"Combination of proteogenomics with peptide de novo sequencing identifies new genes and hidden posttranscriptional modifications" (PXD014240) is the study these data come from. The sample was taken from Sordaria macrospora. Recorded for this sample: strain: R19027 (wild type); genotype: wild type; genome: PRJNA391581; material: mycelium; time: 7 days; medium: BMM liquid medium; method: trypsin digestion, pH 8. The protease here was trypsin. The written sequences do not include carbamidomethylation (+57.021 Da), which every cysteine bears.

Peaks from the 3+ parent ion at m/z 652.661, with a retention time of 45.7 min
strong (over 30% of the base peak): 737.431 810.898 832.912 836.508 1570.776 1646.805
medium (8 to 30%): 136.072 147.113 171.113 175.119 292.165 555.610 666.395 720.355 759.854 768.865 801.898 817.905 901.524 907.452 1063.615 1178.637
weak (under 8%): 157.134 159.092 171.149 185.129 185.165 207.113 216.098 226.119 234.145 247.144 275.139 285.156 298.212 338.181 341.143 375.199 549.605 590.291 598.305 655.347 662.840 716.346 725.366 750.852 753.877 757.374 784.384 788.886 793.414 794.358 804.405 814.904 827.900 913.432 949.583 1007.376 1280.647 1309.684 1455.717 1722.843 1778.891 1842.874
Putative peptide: IGNTGGM(+15.99)MDNIVASKLYR
Certainty: very strong, 98%
PTMs: oxidation on M7
Intensity explained: 32%
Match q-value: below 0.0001
Organism: Sordaria macrospora
Fragment assignments: 171.113 b2; 175.119 y1; 216.098 TGG internal; 285.156 b3; 338.181 y2; 655.347 y11²⁺; 666.395 y5; 720.355 y12-NH3²⁺; 737.431 y6; 757.374 y13²⁺; 827.900 y15-NH3²⁺; 836.508 y7; 913.432 y17-NH3²⁺; 949.583 y8; 1007.376 b10; 1063.615 y9; 1178.637 y10; 1309.684 y11; 1570.776 y14; 1778.891 y17-CH4SO; 1842.874 y17